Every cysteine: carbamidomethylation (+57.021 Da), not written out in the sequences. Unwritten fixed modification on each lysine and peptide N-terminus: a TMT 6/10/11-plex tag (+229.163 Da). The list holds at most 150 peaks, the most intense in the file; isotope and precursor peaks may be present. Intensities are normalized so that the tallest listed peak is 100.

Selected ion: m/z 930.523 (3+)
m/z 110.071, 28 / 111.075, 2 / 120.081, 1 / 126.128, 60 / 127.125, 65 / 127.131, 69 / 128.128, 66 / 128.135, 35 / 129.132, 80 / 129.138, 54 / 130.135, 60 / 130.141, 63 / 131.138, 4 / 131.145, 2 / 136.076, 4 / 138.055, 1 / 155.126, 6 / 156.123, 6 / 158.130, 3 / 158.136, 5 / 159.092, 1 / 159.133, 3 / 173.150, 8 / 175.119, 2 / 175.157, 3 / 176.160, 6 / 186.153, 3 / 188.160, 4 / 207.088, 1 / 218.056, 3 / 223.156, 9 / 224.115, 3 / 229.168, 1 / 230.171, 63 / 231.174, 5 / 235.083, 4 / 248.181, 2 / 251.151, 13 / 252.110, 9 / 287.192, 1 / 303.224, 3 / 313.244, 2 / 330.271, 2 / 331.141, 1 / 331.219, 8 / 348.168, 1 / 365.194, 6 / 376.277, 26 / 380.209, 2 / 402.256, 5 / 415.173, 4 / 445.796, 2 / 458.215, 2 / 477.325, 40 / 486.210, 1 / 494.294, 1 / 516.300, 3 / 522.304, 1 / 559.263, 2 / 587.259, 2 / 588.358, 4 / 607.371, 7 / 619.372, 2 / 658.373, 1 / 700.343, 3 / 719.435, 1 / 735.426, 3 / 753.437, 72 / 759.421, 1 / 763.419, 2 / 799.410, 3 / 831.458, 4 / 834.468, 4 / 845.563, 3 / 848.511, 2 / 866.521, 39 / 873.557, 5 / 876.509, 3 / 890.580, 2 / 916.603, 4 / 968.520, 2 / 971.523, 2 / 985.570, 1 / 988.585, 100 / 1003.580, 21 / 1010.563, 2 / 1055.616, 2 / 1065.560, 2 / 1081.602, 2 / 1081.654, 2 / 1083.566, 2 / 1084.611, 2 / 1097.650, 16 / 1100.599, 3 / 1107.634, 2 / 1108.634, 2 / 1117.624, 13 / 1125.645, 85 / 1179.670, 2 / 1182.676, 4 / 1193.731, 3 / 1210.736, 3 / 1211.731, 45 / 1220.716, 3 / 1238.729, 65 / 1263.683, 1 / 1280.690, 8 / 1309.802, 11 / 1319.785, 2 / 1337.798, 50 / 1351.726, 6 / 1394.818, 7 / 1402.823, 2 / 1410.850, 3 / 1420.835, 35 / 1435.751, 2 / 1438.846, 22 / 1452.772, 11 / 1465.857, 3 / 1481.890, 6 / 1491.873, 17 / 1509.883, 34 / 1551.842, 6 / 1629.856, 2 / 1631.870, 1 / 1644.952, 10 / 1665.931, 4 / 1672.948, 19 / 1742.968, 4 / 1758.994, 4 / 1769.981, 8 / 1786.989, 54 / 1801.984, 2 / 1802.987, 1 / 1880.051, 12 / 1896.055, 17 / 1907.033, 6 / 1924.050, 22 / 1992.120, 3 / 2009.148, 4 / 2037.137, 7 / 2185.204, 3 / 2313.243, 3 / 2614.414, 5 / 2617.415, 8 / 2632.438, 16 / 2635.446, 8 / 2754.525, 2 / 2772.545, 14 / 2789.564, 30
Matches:
1. TANKDHLVTAYNHLFETK [near certain]
Calculated monoisotopic mass: 2788.5480 Da
Share of listed intensity explained: 85%
Bonds covered: 16 of 17
Taxon: Homo sapiens
Neutral mass: 2788.547 Da
Residues the ladder does not order: F15-E16
Fragment ions:
* 376.277 = y1
* 477.325 = y2
* 753.437 = y4
* 866.521 = y5
* 1003.580 = y6
* 1117.624 = y7
* 1280.690 = y8
* 1351.726 = y9
* 1452.772 = y10
* 1551.842 = y11
* 1801.984 = y13
* 331.219 = b1
* 402.256 = b2
* 516.300 = b3
* 873.557 = b4
* 988.585 = b5
* 1125.645 = b6
* 1238.729 = b7
* 1337.798 = b8
* 1438.846 = b9
* 1509.883 = b10
* 1672.948 = b11
* 1786.989 = b12
* 1924.050 = b13
* 2037.137 = b14
* 2313.243 = b16
* 588.358 = y3-H2O
* 735.426 = y4-H2O
* 848.511 = y5-H2O
* 985.570 = y6-H2O
* 1100.599 = y7-NH3
* 1435.751 = y10-NH3
* 1107.634 = b6-H2O
* 1220.716 = b7-H2O
* 1319.785 = b8-H2O
* 1420.835 = b9-H2O
* 1491.873 = b10-H2O
* 1907.033 = b13-NH3
* 1010.563 = b14-NH3 2+
* 303.224 = a1
* 845.563 = a4
* 1097.650 = a6
* 1210.736 = a7
* 1309.802 = a8
* 1410.850 = a9
* 1481.890 = a10
* 1644.952 = a11
* 1758.994 = a12
* 1896.055 = a13
* 2009.148 = a14
* 2789.564 = parent
* 223.156 = HL-CO internal
* 224.115 = NH-CO internal
* 251.151 = HL internal
* 252.110 = NH internal
* 365.194 = NHL internal
* 415.173 = YNH internal
* 486.210 = AYNH internal
* 658.373 = ANKD internal
* 110.071 = immonium H
* 120.081 = immonium F
* 136.076 = immonium Y
* 230.171 = whole tag
* 126.128 = tag reporter
* 127.125 = tag reporter
* 127.131 = tag reporter
* 128.128 = tag reporter
* 128.135 = tag reporter
* 129.132 = tag reporter
* 129.138 = tag reporter
* 130.135 = tag reporter
* 130.141 = tag reporter
* 131.138 = tag reporter
* 131.145 = tag reporter
* 111.075 = immonium H isotope
* 231.174 = whole tag isotope
* 1108.634 = b6-H2O isotope
* 1802.987 = y13 isotope

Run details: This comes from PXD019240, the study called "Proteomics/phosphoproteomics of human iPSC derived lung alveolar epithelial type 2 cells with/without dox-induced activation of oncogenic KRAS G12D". Sample source (organism): Homo sapiens. Sample conditions: strain: iPSC line with NKX2-1 GFP and SFTPC tdTomato reporters; material: iPSC-derived alveolar epithelial type 2 cells; genotype: doxycycline-inducible KRAS G12D in AAVS1; extract: whole proteome; tmt mix: doxycycline vs vehicle. Digested with trypsin. Acquisition instrument: Q Exactive HF-X. Where isotope peaks gave a fragment's charge, it was converted to its singly charged m/z.